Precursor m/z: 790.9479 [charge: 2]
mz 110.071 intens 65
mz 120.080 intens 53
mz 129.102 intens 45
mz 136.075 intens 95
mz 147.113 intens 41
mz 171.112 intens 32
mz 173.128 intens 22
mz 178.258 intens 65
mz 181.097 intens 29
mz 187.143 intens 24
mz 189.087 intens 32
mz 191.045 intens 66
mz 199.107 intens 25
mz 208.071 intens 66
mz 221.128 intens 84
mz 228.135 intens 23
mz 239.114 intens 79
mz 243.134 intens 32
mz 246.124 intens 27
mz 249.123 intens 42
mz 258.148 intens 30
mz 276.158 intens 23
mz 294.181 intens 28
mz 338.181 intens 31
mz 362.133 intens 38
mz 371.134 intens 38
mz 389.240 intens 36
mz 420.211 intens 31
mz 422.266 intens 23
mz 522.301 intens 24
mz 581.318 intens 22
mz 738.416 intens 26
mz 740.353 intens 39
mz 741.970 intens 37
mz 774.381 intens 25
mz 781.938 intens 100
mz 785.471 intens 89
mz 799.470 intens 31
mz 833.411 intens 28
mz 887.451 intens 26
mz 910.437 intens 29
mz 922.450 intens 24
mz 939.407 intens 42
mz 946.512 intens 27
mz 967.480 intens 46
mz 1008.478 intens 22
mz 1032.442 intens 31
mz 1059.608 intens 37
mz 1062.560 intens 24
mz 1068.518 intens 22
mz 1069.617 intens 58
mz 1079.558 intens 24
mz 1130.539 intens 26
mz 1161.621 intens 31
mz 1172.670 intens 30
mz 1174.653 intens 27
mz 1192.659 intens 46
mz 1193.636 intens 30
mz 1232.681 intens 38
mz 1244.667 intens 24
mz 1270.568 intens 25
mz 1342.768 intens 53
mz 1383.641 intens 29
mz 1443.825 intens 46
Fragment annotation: 781.938 (prec-H2O++), 239.114 (b2), 110.071 (imm H), 1342.768 (y12), 1192.659 (b11), 1443.825 (y13), 129.102 (y1-H2O), 147.113 (y1), 1059.608 (y9), 389.240 (y3), 258.148 (y2-H2O), 1172.670 (y10), 833.411 (y7), 946.512 (y8), 1174.653 (b11-H2O), 522.301 (b5), 1079.558 (b10), 276.158 (y2)
Top candidate: HTGLLLLDDTILEK, 0.99
PTMs: none
Matched intensity: 31%
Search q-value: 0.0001
Observed mass: 1579.881 Da

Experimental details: The proteins had been digested by trypsin. Fragmentation technique: HCD.